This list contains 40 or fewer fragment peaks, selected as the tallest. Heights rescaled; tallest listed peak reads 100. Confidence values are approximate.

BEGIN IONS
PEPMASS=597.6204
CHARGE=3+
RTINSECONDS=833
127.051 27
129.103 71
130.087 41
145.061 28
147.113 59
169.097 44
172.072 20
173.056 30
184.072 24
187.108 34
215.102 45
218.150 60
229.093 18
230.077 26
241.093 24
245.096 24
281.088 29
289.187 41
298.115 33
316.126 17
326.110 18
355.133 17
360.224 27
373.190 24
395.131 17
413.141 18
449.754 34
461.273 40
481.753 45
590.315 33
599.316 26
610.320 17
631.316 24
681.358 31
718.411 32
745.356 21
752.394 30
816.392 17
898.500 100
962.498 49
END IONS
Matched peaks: 129.103: y(1)-H2O, 130.087: y(1)-NH3, 147.113: y(1), 218.150: y(2), 373.190: b(6)^2+, 745.356: b(6)
Sequence: DRNLM[+15.9949]VYM[+31.9898]YLPEAK [less likely]
Neutral mass: 1789.839 Da

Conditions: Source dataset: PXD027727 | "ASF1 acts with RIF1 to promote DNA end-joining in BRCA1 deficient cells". Origin (species): Homo sapiens. Experimental condition: strain: HEK293T; material: cells; genotype: overexpression of SFB-tagged ASF1A; treatment: bait: SFB-ASF1A; extract: tandem affinity purification. Proteolysis was carried out with trypsin. Recorded with HCD fragmentation (instrument: Q Exactive HF).